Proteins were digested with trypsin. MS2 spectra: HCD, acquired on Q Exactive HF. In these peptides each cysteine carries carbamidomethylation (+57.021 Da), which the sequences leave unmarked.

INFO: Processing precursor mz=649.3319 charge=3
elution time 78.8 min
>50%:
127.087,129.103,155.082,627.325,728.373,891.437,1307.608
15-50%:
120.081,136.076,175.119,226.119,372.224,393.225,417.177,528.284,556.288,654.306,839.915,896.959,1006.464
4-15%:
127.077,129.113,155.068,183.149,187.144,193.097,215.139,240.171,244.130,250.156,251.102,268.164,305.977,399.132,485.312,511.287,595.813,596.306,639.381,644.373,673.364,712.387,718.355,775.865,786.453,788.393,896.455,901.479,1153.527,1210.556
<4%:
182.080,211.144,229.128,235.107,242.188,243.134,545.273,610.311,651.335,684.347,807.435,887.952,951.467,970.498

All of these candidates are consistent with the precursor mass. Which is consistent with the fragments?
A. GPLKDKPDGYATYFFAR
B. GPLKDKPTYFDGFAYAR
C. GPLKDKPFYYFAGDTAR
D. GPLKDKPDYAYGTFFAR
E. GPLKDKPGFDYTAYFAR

The answer is GPLKDKPGFDYTAYFAR, option E. Matched ions (b and y): 13 for A, 14 for B, 12 for C, 13 for D and 20 for E.

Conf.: 99%
Annotated peaks:
- imm F, 120.081
- a2, 127.087
- imm R, 129.113
- imm Y, 136.076
- b2, 155.082
- y1, 175.119
- int(PL-CO), 183.149
- int(PL), 211.144
- y2-NH3, 229.128
- int(AY), 235.107
- a3, 240.171
- int(LK), 242.188
- int(KD), 244.130
- b3-H2O, 250.156
- b3, 268.164
- int(KDK), 372.224
- y3, 393.225
- int(PGFD), 417.177
- int(LKDK), 485.312
- b5, 511.287
- b10^2, 528.284
- y4, 556.288
- y5, 627.325
- b6, 639.381
- b12-H2O^2, 651.335
- y11^2, 654.306
- y12^2, 718.355
- y6, 728.373
- y13^2, 775.865
- y14^2, 839.915
- y15-NH3^2, 887.952
- y7, 891.437
- y15^2, 896.455
- y15^2 isotope, 896.959
- y8, 1006.464
- y9, 1153.527
- y10, 1210.556
- y11, 1307.608